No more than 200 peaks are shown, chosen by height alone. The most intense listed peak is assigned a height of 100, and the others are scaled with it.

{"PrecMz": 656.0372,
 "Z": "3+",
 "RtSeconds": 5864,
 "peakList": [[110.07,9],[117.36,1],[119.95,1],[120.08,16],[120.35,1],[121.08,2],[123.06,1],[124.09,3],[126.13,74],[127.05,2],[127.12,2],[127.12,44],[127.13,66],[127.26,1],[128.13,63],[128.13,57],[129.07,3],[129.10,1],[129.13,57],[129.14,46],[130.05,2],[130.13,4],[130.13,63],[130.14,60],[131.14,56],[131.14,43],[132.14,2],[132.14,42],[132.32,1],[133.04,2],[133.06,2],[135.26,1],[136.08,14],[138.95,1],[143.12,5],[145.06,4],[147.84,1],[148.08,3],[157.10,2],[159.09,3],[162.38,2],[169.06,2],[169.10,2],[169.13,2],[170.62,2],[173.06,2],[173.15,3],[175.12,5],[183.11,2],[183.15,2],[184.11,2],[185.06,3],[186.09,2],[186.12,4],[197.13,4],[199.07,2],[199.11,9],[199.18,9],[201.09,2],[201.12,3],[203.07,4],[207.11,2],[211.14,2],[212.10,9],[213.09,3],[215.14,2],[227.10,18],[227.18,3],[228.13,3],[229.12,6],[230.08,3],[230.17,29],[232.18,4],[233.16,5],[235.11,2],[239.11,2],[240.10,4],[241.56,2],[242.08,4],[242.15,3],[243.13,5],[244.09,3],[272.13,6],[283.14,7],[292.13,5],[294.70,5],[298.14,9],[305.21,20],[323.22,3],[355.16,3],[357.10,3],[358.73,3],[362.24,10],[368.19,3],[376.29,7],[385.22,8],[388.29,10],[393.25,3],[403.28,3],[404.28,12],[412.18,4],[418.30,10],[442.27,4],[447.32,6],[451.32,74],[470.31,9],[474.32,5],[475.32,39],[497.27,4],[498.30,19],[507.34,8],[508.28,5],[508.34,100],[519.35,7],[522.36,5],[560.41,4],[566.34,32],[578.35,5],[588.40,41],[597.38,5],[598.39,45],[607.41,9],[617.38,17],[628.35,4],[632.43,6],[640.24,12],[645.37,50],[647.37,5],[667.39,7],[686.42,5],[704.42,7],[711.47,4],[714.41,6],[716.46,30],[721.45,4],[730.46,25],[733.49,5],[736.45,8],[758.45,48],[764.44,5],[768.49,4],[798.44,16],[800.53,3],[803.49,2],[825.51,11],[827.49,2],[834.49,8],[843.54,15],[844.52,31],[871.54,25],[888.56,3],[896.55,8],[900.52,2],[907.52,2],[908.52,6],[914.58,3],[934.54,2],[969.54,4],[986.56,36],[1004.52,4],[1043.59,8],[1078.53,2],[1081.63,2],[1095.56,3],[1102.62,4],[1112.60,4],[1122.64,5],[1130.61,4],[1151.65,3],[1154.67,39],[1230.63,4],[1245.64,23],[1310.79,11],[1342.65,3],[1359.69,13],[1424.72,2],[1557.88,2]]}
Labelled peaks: 451.32: y(1)+ +K(+304.21), 508.34: y(2)+ +G, 607.41: y(3)+ +V, 721.45: y(4)+ +N, 1095.56: y(8)+, 272.13: b(2)+ +RD, 385.22: b(3)+ +I, 498.30: b(4)+ +I, 645.37: b(5)+ +F, 758.45: b(6)+ +L, 871.54: b(7)+ +L, 986.56: b(8)+ +D, 1043.59: b(9)+ +G, 1130.61: b(10)+ +S, 1245.64: b(11)+ +D, 1359.69: b(12)+ +N, 704.42: y(4)-NH3+, 1078.53: y(8)-NH3+, 368.19: b(3)-NH3+, 184.11: b(3)-H2O++, 628.35: b(5)-NH3+, 969.54: b(8)-NH3+, 1112.60: b(10)-H2O+, 470.31: a(4)+, 617.38: a(5)+, 730.46: a(6)+, 843.54: a(7)+, 1102.62: a(10)+, 120.08: imm F, 305.21: whole tag, 126.13: tag reporter, 127.12: tag reporter, 127.12: tag reporter, 127.13: tag reporter, 128.13: tag reporter, 128.13: tag reporter, 129.13: tag reporter, 129.14: tag reporter, 130.13: tag reporter, 130.13: tag reporter, 130.14: tag reporter, 131.14: tag reporter, 131.14: tag reporter, 132.14: tag reporter, 132.14: tag reporter, 121.08: imm F 13C
Ranking:
  RDIIFLLDGSDNVGK(+304.21), 99%
Chemical formula: C81[13C]7H145N21[15N]2O27; Calculated monoisotopic mass: 1965.0856 Da; Precursor error: +2.1 ppm; Intensity explained: 60%; Bonds covered: 13 of 14; Protein match: Collagen alpha-3(VI) chain (Col6a3, E9PWQ3); Taxon: Mus musculus; Observed mass: 1965.090 Da

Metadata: organism=Mus musculus. The proteins underwent trypsin digestion. MS/MS acquired on Orbitrap Fusion Lumos.